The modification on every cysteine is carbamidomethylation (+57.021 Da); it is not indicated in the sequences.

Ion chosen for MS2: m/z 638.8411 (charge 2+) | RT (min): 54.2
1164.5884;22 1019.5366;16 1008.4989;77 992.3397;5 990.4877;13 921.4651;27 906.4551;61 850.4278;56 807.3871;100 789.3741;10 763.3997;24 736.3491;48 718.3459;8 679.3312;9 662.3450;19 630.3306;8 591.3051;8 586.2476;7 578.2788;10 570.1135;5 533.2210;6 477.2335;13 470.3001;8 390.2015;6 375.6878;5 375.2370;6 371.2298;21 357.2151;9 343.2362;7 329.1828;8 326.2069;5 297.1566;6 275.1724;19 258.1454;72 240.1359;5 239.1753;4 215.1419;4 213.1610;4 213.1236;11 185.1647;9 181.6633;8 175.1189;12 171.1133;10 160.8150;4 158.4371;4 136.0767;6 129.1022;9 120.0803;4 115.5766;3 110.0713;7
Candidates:
1. SGLLVAGTTSDAGK (almost certain, 99%)
Modifications: none | Chemical formula: C53H93N15O21 | Calculated monoisotopic mass: 1275.6670 Da | Precursor error: +0.5 ppm | Intensity explained: 55% | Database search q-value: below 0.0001 | Order not shown by the fragments: S1-L3, A12-K14
Explained peaks: 129.1022 -> y1-H2O, 185.1647 -> int(LV-CO), 213.1610 -> int(LV), 240.1359 -> b3-H2O, 258.1454 -> b3, 275.1724 -> y3, 329.1828 -> int(VAGT), 343.2362 -> a4, 371.2298 -> b4, 390.2015 -> y4, 470.3001 -> b5, 477.2335 -> y5, 578.2788 -> y6, 630.3306 -> parent-NH3²⁺, 679.3312 -> y7, 718.3459 -> y8-H2O, 736.3491 -> y8, 789.3741 -> y9-H2O, 807.3871 -> y9, 906.4551 -> y10, 1019.5366 -> y11
Apparently also in the isolation window: IGVSASTASESIR (2+), giving 171.1133 -> b2, 175.1189 -> y1, 357.2151 -> b4, 375.2370 -> y3, 662.3450 -> y6, 763.3997 -> y7, 850.4278 -> y8, 921.4651 -> y9, 1008.4989 -> y10, 1164.5884 -> y12

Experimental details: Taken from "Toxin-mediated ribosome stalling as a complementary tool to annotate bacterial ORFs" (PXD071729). Origin (species): Mycobacterium tuberculosis H37Rv. The proteins underwent trypsin digestion. MS used: Orbitrap Eclipse.